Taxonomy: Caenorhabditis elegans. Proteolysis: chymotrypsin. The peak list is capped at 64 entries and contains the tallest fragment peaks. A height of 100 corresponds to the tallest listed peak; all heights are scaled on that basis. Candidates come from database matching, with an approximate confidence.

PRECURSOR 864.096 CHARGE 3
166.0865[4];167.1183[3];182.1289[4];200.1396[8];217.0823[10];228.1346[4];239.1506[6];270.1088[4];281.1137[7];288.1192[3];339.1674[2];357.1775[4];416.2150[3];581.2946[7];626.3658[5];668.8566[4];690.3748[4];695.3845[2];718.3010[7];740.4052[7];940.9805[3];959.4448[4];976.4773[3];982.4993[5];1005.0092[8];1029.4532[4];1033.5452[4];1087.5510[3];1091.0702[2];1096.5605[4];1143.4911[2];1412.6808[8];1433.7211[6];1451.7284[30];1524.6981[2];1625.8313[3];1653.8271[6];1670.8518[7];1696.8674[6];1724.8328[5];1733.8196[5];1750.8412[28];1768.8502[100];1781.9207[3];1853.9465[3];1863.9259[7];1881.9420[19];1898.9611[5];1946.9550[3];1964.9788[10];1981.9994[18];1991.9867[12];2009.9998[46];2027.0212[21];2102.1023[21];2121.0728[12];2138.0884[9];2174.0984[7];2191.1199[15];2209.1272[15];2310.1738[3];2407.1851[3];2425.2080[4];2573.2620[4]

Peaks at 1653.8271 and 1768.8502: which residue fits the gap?
A residue mass of 115.0269, that of aspartate (D), matches the observed gap of 115.0231.

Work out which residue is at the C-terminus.
Phenylalanine, written F.

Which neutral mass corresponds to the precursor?
2589.266 Da = 3 × (m/z − 1.00728).

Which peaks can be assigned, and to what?
166.0865 [y1], 281.1137 [y2], 581.2946 [y5], 228.1346 [b2], 357.1775 [b3], 626.3658 [b5], 740.4052 [b6], 668.8566 [b11²⁺], 1451.7284 [b12], 1653.8271 [b14], 1768.8502 [b15], 1881.9420 [b16], 2009.9998 [b17], 2138.0884 [b18], 2209.1272 [b19], 2310.1738 [b20], 2425.2080 [b21], 339.1674 [b3-H2O], 1033.5452 [b9-H2O], 1433.7211 [b12-H2O], 1750.8412 [b15-H2O], 1863.9259 [b16-H2O], 1991.9867 [b17-H2O], 2121.0728 [b18-NH3], 2191.1199 [b19-H2O], 1096.5605 [b19-NH3²⁺], 2407.1851 [b21-H2O], 200.1396 [a2], 1625.8313 [a14], 1853.9465 [a16], 1981.9994 [a17], 217.0823 [int DT], 270.1088 [int ATD-H2O], 288.1192 [int ATD], 416.2150 [int KATD]

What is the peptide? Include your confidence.
QVEIRNPVDREDTTDLQKATDF (confident)

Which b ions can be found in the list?
b2, b3, b5, b6, b11, b12, b14, b15, b16, b17, b18, b19, b20 and b21.

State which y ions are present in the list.
y1, y2 and y5.

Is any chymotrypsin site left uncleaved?
Missed cleavage count: 1; located after L16.

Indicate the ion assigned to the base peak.
The peak at m/z 1768.8502 comes from b15, that is, the first 15 residues (QVEIRNPVDREDTTD), charge 1+.